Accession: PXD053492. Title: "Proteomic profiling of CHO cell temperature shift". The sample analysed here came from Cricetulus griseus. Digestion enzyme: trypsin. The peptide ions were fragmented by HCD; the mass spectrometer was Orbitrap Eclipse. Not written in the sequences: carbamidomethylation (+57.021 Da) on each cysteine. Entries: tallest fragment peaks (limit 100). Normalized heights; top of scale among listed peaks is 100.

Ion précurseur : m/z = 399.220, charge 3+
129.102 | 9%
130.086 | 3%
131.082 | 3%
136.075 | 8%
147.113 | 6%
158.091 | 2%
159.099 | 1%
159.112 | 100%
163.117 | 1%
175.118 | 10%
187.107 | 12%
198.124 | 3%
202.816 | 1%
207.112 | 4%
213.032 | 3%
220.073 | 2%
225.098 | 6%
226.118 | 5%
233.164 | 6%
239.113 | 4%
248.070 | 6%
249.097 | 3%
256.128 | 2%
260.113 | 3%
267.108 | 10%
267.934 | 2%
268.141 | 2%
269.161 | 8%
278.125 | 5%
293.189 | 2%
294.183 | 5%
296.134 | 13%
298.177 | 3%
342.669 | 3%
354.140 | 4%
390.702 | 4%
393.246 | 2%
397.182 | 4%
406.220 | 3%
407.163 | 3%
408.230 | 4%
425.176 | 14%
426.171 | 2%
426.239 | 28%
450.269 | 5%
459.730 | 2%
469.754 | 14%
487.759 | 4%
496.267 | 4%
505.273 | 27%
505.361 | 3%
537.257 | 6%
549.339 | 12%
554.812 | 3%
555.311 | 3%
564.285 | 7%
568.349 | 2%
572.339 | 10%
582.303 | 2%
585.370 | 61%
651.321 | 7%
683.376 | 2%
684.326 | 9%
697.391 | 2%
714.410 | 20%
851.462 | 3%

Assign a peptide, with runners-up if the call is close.
1. SVASHEPSLLR (probable, 90%)

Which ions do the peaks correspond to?
y1-NH3 = 158.091, a2 = 159.112, y1 = 175.118, b2 = 187.107, SH internal = 225.098, HE-CO internal = 239.113, HE-H2O internal = 249.097, HE internal = 267.108, ASH-H2O internal = 278.125, y5 2+ = 293.189, ASH internal = 296.134, PSL internal = 298.177, SHE internal = 354.140, ASHE internal = 425.176, y7 2+ = 426.239, y8 2+ = 469.754, y9-H2O 2+ = 496.267, y9 2+ = 505.273, y10 2+ = 554.812, y10 2+ isotope = 555.311, y5-NH3 = 568.349, y5 = 585.370, y6-NH3 = 697.391, y6 = 714.410

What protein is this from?
BH3-interacting domain death agonist (A0A8C2QKZ7), residues 153 to 163; the same sequence is also encoded elsewhere (other genes: 1).

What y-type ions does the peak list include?
y1, y5, y6, y7, y8, y9 and y10.

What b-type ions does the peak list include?
b2.

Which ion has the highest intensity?
You are looking at a2 at m/z 159.112, which corresponds to the first 2 residues (SV), charge 1+, minus CO.